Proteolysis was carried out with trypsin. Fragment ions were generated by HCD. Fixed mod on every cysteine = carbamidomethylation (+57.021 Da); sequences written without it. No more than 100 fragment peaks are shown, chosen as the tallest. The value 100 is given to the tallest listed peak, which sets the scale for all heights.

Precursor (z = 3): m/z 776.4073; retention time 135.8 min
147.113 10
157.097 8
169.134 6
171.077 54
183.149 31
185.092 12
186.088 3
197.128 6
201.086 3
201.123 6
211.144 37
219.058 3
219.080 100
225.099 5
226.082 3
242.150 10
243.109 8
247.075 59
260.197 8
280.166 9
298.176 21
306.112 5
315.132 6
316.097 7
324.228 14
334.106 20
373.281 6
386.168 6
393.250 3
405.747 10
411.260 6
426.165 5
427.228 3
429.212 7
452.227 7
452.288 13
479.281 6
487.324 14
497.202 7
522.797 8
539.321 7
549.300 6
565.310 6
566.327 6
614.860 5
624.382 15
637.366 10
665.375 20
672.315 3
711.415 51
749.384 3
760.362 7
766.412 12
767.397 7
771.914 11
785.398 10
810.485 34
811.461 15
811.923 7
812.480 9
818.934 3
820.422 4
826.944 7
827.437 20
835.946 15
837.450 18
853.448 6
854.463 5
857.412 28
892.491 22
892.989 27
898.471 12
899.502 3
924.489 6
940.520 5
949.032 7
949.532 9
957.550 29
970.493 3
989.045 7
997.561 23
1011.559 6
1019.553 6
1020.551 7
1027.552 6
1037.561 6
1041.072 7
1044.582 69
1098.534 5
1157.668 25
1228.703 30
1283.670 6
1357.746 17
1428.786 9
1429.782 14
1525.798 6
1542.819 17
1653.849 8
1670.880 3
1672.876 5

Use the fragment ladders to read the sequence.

The precursor appears at m/z 776.4073 with charge 3+; its neutral mass is 2326.200 Da.

y ladder, starting at 19.018 for water plus a proton, read from the C-terminus:
y1 147.113: +128.095 = K
y2 260.197: +113.084 = L/I
y3 373.281: +113.084 = L/I
y4 487.324: +114.043 = N
y5 624.382: +137.058 = H
y6 711.415: +87.033 = S
y7 810.485: +99.070 = V
y8 957.550: +147.065 = F
y9 1044.582: +87.032 = S
y10 1157.668: +113.086 = L/I
y11 1228.703: +71.035 = A
y12 1357.746: +129.043 = E
y13 1428.786: +71.040 = A
y14 1542.819: +114.033 = N
y15 1670.880: +128.061 = Q
What remains between the final y ion and the whole peptide (MH+)? 656.33 = a gap, left open

The b series is read from the N-terminus and starts from a proton (1.007):
b2 247.075: +246.068 = a gap (could be D + M, in either order)
b3 334.106: +87.031 = S

b 334.106 plus y 1670.880 differs from the neutral mass plus two protons by 323.23 = a gap, left open

Reading, N- to C-terminus: [246.068]S[323.23]QNAEALSFVSHNLLK (unresolved stretches are given as masses). L = Leu or Ile.

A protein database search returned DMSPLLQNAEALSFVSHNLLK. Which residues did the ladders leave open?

- DM: calculated 246.067, observed 246.068
- PLL: calculated 323.221, observed 323.23
The whole peptide comes to 2326.199 Da, against 2326.200 measured.

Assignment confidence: very strong
Ions assigned: 147.113 [y1] | 260.197 [y2] | 373.281 [y3] | 487.324 [y4] | 624.382 [y5] | 711.415 [y6] | 810.485 [y7] | 405.747 [y7(2+)] | 957.550 [y8] | 479.281 [y8(2+)] | 1044.582 [y9] | 522.797 [y9(2+)] | 1157.668 [y10] | 1228.703 [y11] | 614.860 [y11(2+)] | 1357.746 [y12] | 1428.786 [y13] | 1542.819 [y14] | 771.914 [y14(2+)] | 1670.880 [y15] | 835.946 [y15(2+)] | 892.491 [y16(2+)] | 949.032 [y17(2+)] | 997.561 [y18(2+)] | 665.375 [y18(3+)] | 1041.072 [y19(2+)] | 247.075 [b2] | 334.106 [b3] | 940.520 [y8-NH3] | 1027.552 [y9-NH3] | 1525.798 [y14-NH3] | 1653.849 [y15-NH3] | 826.944 [y15-H2O(2+)] | 827.437 [y15-NH3(2+)] | 989.045 [y18-NH3(2+)] | 316.097 [b3-H2O] | 219.080 [a2] | 306.112 [a3] | 157.097 [internal SP-CO] | 183.149 [internal PL-CO] | 185.092 [internal SP] | 186.088 [internal NA] | 201.086 [internal AE] | 201.123 [internal LS] | 211.144 [internal PL] | 225.099 [internal SH] | 242.150 [internal LQ] | 243.109 [internal QN] | 280.166 [internal SPL-H2O] | 298.176 [internal SPL] | 315.132 [internal NAE] | 324.228 [internal PLL] | 386.168 [internal NAEA] | 411.260 [internal SPLL] | 427.228 [internal LQNA] | 452.227 [internal SHNL] | 452.288 [internal PLLQ] | 566.327 [internal PLLQN] | 637.366 [internal PLLQNA] | 892.989 [y16(2+) isotope] | 949.532 [y17(2+) isotope] | 1429.782 [y13 isotope]